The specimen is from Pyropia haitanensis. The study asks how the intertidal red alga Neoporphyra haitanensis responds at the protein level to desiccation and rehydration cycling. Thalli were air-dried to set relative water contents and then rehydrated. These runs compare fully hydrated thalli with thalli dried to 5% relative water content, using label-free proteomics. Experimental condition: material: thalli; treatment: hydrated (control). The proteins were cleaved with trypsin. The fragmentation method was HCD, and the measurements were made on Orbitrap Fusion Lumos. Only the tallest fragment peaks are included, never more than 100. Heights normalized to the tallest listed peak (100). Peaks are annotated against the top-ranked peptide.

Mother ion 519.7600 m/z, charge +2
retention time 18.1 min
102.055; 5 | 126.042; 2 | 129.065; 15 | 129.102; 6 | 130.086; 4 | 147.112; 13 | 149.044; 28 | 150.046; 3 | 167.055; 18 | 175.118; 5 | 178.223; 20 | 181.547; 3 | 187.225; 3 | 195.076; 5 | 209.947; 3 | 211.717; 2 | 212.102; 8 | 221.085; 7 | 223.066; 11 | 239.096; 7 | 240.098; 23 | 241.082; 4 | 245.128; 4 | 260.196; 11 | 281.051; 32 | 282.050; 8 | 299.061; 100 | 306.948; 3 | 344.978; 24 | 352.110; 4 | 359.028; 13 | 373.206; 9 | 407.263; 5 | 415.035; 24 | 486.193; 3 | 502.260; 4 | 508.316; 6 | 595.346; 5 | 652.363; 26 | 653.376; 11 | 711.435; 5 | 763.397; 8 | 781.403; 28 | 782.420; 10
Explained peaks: y_1 = 147.112, y_2 = 260.196, y_3 = 407.263, y_4 = 508.316, y_5 = 595.346, y_6 = 652.363, y_7 = 781.403, y_1-H2O = 129.102, y_1-NH3 = 130.086, y_7-H2O = 763.397, b_2-H2O = 240.098, b_2-NH3 = 241.082, a_1 = 102.055
Peptide: EQEGSTFLK
Match confidence: almost certain, 99%
Modified residues: none; Molecular formula: C45H71N11O17; Matched intensity: 27%; From protein: Uncharacterized protein (I4F81_009291, A0ACC3C914); Position in protein: 233-241; Measured neutral mass: 1037.505 Da; Stretches of unproven order: E1-Q2